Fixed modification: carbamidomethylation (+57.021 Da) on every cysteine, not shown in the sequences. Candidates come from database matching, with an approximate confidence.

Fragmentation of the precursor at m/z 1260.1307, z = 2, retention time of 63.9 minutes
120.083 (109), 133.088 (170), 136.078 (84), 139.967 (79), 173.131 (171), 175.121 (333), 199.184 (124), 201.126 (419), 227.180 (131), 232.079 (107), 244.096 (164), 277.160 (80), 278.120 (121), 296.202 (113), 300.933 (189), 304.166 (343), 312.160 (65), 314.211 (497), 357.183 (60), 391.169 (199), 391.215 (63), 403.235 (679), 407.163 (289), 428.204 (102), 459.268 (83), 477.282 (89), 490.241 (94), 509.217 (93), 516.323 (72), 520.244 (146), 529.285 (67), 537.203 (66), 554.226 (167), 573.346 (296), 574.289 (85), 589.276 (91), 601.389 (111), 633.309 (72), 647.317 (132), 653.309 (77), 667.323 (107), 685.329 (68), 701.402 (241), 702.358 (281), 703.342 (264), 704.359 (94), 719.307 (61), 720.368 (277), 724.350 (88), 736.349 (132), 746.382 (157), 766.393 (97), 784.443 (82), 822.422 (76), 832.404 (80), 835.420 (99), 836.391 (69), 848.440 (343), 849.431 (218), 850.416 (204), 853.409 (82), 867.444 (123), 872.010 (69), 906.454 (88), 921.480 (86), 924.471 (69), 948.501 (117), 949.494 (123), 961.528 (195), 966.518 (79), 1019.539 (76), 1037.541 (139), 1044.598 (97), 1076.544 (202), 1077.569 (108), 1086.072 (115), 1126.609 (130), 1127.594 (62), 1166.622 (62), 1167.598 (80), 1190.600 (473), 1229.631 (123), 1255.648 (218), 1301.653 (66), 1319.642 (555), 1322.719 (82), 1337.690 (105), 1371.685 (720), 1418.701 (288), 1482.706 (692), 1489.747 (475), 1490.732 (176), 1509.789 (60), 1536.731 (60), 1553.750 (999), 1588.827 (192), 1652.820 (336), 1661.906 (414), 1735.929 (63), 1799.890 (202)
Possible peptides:
#1 SIIYNEFVAYENDIM[Oxidation]QGIVER: 99%
Modified residues: oxidation on M15 | Chemical formula: C112H171N27O37S | Mass error: +16.6 ppm | Share of listed intensity explained: 64% | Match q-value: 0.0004 | Order not shown by the fragments: S1-I2, N5-E6, N12-D13
Annotated peaks: F immonium 120.083 | Y immonium 136.078 | a2 173.131 | y1 175.121 | internal-II-CO 199.184 | b2 201.126 | internal-II 227.180 | internal-NE 244.096 | internal-IY 277.160 | internal-YN 278.120 | b3-H2O 296.202 | y2 304.166 | b3 314.211 | internal-NEF 391.169 | y3 403.235 | internal-YNE 407.163 | b4-H2O 459.268 | b4 477.282 | y4 516.323 | internal-IYNE 520.244 | y5 573.346 | b5-NH3 574.289 | y6 701.402 | b6-H2O 702.358 | b6-NH3 703.342 | b6 720.368 | y7-CH4SO 784.443 | y7 848.440 | b7-H2O 849.431 | b7-NH3 850.416 | b7 867.444 | b8-H2O 948.501 | y8 961.528 | b9-H2O 1019.539 | b9 1037.541 | y10 1190.600 | y11-CH4SO 1255.648 | y11 1319.642 | y12 1482.706 | y13-CH4SO 1489.747 | y13-NH3 1536.731 | y13 1553.750 | y14-CH4SO 1588.827 | y14 1652.820 | y15 1799.890

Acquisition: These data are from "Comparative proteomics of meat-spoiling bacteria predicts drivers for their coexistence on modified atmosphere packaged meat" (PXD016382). Conditions of this sample: material: bacterial cells; medium: meat simulation medium; time: exponential growth phase. Digest: trypsin. Measured on Q Exactive HF-X (HCD).